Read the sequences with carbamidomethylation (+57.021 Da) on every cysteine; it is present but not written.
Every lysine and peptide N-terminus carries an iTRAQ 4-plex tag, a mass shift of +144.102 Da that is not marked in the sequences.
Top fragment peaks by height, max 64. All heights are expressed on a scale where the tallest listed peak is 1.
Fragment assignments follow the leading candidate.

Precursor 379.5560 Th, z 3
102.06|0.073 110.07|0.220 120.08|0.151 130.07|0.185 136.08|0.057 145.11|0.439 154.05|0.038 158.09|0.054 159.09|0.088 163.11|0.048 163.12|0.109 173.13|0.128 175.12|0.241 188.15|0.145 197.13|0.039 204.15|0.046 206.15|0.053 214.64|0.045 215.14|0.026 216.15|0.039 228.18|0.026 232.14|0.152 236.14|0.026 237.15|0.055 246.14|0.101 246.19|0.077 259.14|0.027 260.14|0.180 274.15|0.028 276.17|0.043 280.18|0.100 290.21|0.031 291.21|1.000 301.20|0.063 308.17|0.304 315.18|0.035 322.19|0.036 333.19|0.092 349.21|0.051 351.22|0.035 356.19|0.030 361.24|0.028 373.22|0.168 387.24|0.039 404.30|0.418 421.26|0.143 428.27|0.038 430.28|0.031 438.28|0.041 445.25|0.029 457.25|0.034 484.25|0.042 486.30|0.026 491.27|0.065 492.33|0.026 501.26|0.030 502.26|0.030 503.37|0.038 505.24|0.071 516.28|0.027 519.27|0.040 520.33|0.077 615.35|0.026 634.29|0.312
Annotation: 291.21 is y1; 404.30 is y2; 503.37 is y3; 232.14 is b1; 333.19 is b2; 519.27 is b3; 634.29 is b4; 315.18 is b2-H2O; 501.26 is b3-H2O; 204.15 is a1; 491.27 is a3; 159.09 is imm W; 145.11 is whole tag
Proposed peptide: STWDVIK, 98%
Chemical formula: C47[13C]6H85N11[15N]2O14; Bonds covered: 6 of 6; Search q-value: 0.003; Precursor neutral mass: 1135.646 Da

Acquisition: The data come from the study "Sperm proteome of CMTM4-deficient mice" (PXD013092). Derived from Mus musculus. Recorded for this sample: material: sperm; itraq mix: Cmtm4 knockout and wild type. The proteins had been digested by trypsin. These spectra were measured on Q Exactive.